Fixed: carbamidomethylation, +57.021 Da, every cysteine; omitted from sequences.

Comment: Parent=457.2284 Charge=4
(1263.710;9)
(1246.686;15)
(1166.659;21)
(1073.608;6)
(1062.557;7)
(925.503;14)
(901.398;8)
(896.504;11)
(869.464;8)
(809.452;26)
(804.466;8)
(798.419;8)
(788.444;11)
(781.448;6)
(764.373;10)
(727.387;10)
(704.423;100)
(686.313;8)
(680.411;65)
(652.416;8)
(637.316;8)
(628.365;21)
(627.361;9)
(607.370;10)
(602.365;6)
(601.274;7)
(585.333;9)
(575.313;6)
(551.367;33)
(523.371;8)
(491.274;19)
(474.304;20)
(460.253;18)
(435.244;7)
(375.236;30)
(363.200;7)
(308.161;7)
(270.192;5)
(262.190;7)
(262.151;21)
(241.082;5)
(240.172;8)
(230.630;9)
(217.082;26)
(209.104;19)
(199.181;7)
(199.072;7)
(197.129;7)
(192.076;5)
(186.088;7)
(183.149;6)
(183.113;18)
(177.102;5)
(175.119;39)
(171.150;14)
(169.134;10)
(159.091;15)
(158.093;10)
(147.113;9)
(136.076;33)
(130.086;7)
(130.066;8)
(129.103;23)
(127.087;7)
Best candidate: AHTQYYHHWQVLSR
Certainty: confident, 99%
Next best: nothing close
Elemental formula: C84H116N26O21; Theoretical neutral mass: 1824.8808 Da; Error: +2.0 ppm; Explained intensity: 27%; Bonds covered: 10 of 13; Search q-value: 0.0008; Organism: Enterobacter cloacae; Precursor neutral mass: 1824.884 Da; Stretches of unproven order: A1-H2, T3-Y5
Labelled peaks: [(175.12, "y1"), (262.15, "y2"), (375.24, "y3"), (474.30, "y4"), (602.37, "y5"), (788.44, "y6"), (925.50, "y7"), (1062.56, "y8"), (209.10, "b2"), (601.27, "b5"), (901.40, "b7"), (158.09, "y1-NH3"), (585.33, "y5-NH3"), (136.08, "Imm-Y"), (159.09, "Imm-W")]

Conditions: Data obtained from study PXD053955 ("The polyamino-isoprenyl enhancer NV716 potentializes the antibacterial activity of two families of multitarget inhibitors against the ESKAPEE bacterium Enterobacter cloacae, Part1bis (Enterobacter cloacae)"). The sample was sourced from Enterobacter cloacae. Sample conditions: strain: ATCC 23355; material: cell lysate; extract: streptavidin enrichment of click-labelled proteins. The protein sample was treated with trypsin for digestion. Spectrometer: Q Exactive Plus. Processing: isotope clusters collapsed and converted to charge 1; other peaks left as measured.